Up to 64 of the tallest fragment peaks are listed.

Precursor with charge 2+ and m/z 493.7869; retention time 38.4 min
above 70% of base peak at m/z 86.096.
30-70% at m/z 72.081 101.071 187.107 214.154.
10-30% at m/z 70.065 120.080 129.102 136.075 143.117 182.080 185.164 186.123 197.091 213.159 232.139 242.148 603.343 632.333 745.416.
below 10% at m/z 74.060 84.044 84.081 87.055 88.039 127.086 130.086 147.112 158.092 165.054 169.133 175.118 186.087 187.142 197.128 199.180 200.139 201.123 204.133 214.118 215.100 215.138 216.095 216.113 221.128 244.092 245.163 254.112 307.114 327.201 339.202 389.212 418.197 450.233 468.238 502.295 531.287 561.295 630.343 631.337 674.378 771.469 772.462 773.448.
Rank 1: (cam)-ALLTLADGR
Confidence: 0.70
Could also be: none
What each peak is: 86.096 -> immonium L/I, 214.154 -> a2, 101.071 -> a1, 745.416 -> y7, 232.139 -> y2, 242.148 -> b2, 632.333 -> y6, 175.118 -> y1, 215.138 -> int LT, 88.039 -> immonium D, 531.287 -> y5, 187.142 -> int LT-CO, 158.092 -> y1-NH3, 197.128 -> int LT-H2O, 244.092 -> int ADG, 74.060 -> immonium T

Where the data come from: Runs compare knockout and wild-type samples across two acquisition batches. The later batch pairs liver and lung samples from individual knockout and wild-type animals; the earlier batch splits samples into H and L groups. Recorded for this sample: genotype: wild type; material: lung. Peptides were produced with trypsin as the protease. Fragmented by HCD.